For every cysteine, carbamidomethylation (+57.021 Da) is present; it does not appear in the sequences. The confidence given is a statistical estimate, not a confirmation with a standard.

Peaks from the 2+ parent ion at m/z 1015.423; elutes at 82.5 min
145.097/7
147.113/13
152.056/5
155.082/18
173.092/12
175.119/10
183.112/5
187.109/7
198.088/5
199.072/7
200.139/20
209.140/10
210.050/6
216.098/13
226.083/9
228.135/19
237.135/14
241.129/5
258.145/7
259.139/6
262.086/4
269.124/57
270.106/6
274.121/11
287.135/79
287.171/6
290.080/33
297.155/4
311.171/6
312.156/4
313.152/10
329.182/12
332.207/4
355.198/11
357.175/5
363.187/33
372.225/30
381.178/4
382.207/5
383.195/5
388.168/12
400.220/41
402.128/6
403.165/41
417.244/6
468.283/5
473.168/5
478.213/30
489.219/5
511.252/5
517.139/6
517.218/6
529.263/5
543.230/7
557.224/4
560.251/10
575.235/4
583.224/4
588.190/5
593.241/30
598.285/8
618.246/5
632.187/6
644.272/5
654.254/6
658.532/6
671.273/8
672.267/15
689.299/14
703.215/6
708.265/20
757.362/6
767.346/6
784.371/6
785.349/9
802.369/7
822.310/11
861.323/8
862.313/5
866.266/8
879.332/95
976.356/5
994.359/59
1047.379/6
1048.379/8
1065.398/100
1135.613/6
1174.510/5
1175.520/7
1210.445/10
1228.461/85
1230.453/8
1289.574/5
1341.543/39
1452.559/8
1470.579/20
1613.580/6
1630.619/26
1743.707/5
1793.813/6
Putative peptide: ATNLCELYADGNDDDSEK
Confidence: almost certain, 99%
Alternatives: n/a
Mods: only the fixed ones; Calculated monoisotopic mass: 2028.8218 Da; Intensity explained: 80%; Cleavages seen: 15 of 17; Organism: Caenorhabditis elegans
Peak assignments:
mz,ion
147.113,y1
363.187,y3
478.213,y4
593.241,y5
708.265,y6
822.310,y7
879.332,y8
994.359,y9
1065.398,y10
1228.461,y11
1341.543,y12
671.273,y12^2
1470.579,y13
1630.619,y14
1743.707,y15
173.092,b2
287.135,b3
400.220,b4
560.251,b5
689.299,b6
802.369,b7
258.145,y2-H2O
575.235,y5-H2O
861.323,y8-H2O
862.313,y8-NH3
976.356,y9-H2O
1047.379,y10-H2O
1048.379,y10-NH3
1210.445,y11-H2O
1452.559,y13-H2O
1613.580,y14-NH3
155.082,b2-H2O
269.124,b3-H2O
270.106,b3-NH3
382.207,b4-H2O
383.195,b4-NH3
543.230,b5-NH3
672.267,b6-NH3
784.371,b7-H2O
785.349,b7-NH3
145.097,a2
259.139,a3
372.225,a4
198.088,TN-H2O internal
200.139,NL-CO internal
216.098,TN internal
228.135,NL internal
262.086,CE-CO internal
274.121,LC internal
290.080,CE internal
311.171,TNL-H2O internal
329.182,TNL internal
402.128,DGND internal
403.165,LCE internal

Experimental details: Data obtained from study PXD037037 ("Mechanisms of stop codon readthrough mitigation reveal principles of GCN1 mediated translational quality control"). The study's record names Caenorhabditis elegans and Homo sapiens. The proteins were cleaved with trypsin. Mass spectrometer: Q Exactive HF. Fragmentation method: HCD.